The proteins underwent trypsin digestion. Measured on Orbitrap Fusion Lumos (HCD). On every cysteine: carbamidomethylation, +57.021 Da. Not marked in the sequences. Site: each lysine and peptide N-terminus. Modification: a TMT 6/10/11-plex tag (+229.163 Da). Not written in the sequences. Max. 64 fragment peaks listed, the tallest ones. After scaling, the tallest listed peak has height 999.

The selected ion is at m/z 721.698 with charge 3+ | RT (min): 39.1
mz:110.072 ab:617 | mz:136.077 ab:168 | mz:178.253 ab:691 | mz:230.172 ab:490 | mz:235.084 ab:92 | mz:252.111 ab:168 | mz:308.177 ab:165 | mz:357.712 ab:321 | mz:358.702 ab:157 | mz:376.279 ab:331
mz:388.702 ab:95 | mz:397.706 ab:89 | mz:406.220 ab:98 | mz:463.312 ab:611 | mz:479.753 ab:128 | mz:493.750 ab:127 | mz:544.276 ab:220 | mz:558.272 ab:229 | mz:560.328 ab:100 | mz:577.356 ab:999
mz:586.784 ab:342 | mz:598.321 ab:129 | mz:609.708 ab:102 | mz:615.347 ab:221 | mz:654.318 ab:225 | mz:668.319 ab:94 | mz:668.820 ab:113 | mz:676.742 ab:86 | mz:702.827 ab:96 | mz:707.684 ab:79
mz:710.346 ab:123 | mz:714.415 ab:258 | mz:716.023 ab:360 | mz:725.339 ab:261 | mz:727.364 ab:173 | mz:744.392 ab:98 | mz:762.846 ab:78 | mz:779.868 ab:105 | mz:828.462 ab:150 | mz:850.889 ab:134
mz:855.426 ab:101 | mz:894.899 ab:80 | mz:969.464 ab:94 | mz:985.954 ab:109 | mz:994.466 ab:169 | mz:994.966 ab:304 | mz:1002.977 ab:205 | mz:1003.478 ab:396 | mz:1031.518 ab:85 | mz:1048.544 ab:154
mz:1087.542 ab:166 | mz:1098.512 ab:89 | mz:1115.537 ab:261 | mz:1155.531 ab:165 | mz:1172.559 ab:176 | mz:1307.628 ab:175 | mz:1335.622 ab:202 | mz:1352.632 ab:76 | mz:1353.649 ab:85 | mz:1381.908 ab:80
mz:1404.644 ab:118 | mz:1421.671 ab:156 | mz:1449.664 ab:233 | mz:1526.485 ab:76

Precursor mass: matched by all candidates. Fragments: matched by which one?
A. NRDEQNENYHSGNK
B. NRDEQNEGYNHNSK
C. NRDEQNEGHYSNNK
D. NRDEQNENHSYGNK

B
Per candidate, the matched b and y ions number 9 for A, 21 for B, 11 for C and 9 for D.

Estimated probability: 0.99
Marked peaks: immonium H = 110.07; immonium Y = 136.08; intact tag = 230.17; int. NH = 252.11; b3++ = 308.18; y4++ = 357.71; y1 = 376.28; y5-NH3++ = 406.22; y2 = 463.31; b6++ = 493.75; b7++ = 558.27; y3-NH3 = 560.33; y3 = 577.36; b8++ = 586.78; b3-NH3 = 598.32; b3 = 615.35; b9++ = 668.32; b9++ 13C = 668.82; y10++ = 710.35; y4 = 714.42; parent-NH3+++ = 716.02; b10++ = 725.34; b4-NH3 = 727.36; b4 = 744.39; y5 = 828.46; b12++ = 850.89; b5-NH3 = 855.43; b6-NH3 = 969.46; y7-NH3 = 1031.52; y7 = 1048.54; a7 = 1087.54; b7-NH3 = 1098.51; b7 = 1115.54; b8-NH3 = 1155.53; b8 = 1172.56; a9 = 1307.63; b9 = 1335.62; a10 = 1421.67; b10 = 1449.66